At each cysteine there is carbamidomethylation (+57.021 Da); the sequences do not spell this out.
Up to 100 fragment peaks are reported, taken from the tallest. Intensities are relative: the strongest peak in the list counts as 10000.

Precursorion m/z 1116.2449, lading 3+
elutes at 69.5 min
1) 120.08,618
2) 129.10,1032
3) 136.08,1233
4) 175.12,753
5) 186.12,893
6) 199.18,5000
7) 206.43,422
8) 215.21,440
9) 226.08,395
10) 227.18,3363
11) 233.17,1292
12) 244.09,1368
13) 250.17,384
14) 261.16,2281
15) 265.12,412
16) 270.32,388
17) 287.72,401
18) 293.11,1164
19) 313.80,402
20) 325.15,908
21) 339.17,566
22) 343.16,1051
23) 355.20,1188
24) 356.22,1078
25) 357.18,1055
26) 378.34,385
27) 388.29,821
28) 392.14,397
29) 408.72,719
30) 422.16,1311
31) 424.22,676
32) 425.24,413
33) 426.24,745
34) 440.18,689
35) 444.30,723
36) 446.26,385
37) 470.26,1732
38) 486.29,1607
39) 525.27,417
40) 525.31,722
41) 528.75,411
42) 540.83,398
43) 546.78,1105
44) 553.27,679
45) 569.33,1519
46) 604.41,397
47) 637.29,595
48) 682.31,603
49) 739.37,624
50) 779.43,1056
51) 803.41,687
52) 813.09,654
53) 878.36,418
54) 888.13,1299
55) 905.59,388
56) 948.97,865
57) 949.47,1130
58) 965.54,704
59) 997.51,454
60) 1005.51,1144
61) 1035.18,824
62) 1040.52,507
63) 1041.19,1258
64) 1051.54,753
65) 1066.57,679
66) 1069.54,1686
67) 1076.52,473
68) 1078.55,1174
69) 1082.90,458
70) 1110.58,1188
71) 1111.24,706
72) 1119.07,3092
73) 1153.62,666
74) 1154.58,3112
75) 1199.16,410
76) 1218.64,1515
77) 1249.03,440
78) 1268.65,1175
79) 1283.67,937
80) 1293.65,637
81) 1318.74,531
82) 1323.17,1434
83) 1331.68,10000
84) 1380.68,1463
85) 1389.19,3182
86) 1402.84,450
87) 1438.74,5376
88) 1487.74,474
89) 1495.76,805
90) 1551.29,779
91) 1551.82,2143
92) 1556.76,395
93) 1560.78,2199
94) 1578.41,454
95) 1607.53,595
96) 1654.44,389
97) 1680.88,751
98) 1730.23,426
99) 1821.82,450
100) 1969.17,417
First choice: LIENVDPEKAVQLYQQTANVFENEERLR at M+1 90%
PTMs: none
Chemical formula: C146H233N41O49
Theoretical neutral mass: 3344.7001 Da
Bond coverage: 17 of 27
Protein match: Gamma-soluble NSF attachment protein (NAPG, Q99747)
Residues: 124-151
Organism: Homo sapiens
Peak annotations: y1 = 175.12; y3 = 444.30; y6^2+ = 408.72; y8^2+ = 546.78; y12^2+ = 739.37; y13^2+ = 803.41; y15^2+ = 948.97; y16^2+ = 1005.51; y17^2+ = 1069.54; y18^2+ = 1119.07; y19^2+ = 1154.58; y20^2+ = 1218.64; y22^2+ = 1331.68; y23^2+ = 1389.19; y24^2+ = 1438.74; y25^2+ = 1495.76; y25^3+ = 997.51; y26^3+ = 1040.52; b2 = 227.18; b3 = 356.22; b4 = 470.26; b5 = 569.33; y22-17^2+ = 1323.17; y23-17^2+ = 1380.68; y26-18^2+ = 1551.29; a2 = 199.18; int(EN-18) = 226.08; int(EN) = 244.09; int(ENV-18) = 325.15; int(IEN-18) = 339.17; int(ENV) = 343.16; int(PEK) = 355.20; int(IEN) = 357.18; int(PEKA) = 426.24; int(PEKAV) = 525.31; immonium F = 120.08; immonium Y = 136.08; y15^2+ 13C = 949.47

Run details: Sample species: Homo sapiens. Recorded for this sample: clinical group: histologically normal; time: fetal; material: ovary; extract: basic reversed-phase peptide fractionation; method: basic reversed-phase fractionation, LTQ Orbitrap Elite; fraction: 13. Digestion enzyme: trypsin. Spectra were acquired by HCD fragmentation.